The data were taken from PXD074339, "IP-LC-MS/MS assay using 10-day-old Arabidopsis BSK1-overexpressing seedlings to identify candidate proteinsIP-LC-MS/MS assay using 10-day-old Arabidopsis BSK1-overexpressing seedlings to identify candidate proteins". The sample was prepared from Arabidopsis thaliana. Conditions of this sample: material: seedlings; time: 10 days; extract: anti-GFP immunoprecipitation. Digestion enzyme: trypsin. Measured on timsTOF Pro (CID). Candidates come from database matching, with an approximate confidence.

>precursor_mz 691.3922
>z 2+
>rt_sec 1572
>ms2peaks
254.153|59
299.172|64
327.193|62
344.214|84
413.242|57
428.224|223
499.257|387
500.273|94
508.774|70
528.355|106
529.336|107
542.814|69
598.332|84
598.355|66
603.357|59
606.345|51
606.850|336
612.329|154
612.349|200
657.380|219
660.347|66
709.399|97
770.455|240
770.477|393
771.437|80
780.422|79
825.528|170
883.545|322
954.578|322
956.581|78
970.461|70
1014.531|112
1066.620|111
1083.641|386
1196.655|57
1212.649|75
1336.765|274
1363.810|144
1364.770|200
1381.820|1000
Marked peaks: 299.172 = b2, 413.242 = int(LLEG), 428.224 = b3, 499.257 = b4, 606.345 = y11^2+, 612.329 = b5, 657.380 = y6, 770.455 = y7, 883.545 = y8, 954.578 = y9, 1083.641 = y10
What it could be:
#1 [+57.0215]-IQEALLEGKPAR (probable)
Modifications: carbamidomethylation on the N-terminus | Formula: C60H104N18O19 | Calculated mass: 1380.7725 Da | Mass error: -1.9 ppm | Share of listed intensity explained: 36% | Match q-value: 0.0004 | Neutral mass: 1380.770 Da